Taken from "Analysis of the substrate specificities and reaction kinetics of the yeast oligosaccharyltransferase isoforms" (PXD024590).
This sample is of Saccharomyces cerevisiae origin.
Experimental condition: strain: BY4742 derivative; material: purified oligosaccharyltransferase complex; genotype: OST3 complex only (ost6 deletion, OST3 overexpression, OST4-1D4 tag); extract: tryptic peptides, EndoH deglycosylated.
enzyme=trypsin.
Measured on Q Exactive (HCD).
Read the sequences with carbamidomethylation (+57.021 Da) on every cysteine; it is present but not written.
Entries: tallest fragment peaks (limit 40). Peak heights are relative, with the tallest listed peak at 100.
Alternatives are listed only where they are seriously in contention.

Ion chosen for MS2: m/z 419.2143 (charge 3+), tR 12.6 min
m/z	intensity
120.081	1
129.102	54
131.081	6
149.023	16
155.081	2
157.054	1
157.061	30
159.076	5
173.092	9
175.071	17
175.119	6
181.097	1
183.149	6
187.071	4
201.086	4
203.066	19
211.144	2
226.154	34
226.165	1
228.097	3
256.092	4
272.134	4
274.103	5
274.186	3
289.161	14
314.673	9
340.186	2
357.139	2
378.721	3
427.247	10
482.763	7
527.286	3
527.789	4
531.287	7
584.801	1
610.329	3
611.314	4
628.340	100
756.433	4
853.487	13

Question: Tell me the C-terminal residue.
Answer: Arginine, written R.

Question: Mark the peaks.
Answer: 628.34 [y5]; 226.15 [internal PK]; 203.07 [b2]; 175.07 [a2]; 289.16 [y2]; 853.49 [y7]; 427.25 [y7^2]; 314.67 [y5^2]; 173.09 [internal AE-28]; 531.29 [y4]; 482.76 [y8-18^2]; 175.12 [y1]; 183.15 [internal PI-28]; 159.08 [internal DA-28]; 274.10 [b3]; 201.09 [internal AE]; 187.07 [internal DA]; 611.31 [y5-17]; 527.79 [y9^2 iso1]; 256.09 [b3-18]; 272.13 [y2-17]; 756.43 [y6]; 527.29 [y9^2]; 378.72 [y6^2]; 610.33 [y5-18]; 211.14 [internal PI]; 340.19 [internal PIE]; 584.80 [y10^2]

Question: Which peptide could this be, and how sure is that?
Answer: SDAEPKPIENR 0.99

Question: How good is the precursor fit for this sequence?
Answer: Since the calculated m/z is 419.2141, the error works out to +0.5 ppm.